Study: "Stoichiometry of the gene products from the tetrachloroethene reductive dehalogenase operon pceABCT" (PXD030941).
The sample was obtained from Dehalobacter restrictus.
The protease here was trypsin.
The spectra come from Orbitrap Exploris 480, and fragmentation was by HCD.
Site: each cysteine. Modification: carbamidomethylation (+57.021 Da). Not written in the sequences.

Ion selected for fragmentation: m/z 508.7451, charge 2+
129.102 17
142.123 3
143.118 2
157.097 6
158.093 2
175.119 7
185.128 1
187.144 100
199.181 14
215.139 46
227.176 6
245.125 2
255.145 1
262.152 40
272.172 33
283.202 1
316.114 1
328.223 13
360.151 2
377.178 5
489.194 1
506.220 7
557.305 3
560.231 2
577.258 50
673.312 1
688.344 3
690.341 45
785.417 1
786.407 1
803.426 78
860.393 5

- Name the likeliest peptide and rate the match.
  * GVGDMGLDPR, 99%

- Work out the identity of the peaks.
    272.172 y2
  129.102 a2
  175.119 y1
  157.097 b2
  860.393 y8
  557.305 y5
  688.344 y6
  158.093 y1-NH3
  255.145 y2-NH3
Likely co-fragmented peptide: TILIAEDSR, 2+, precursor 509.28. Ions: b2 215.139, y2 262.152, b3 328.223, y3 377.178, y4 506.220, y5 577.258, y6 690.341, y7 803.426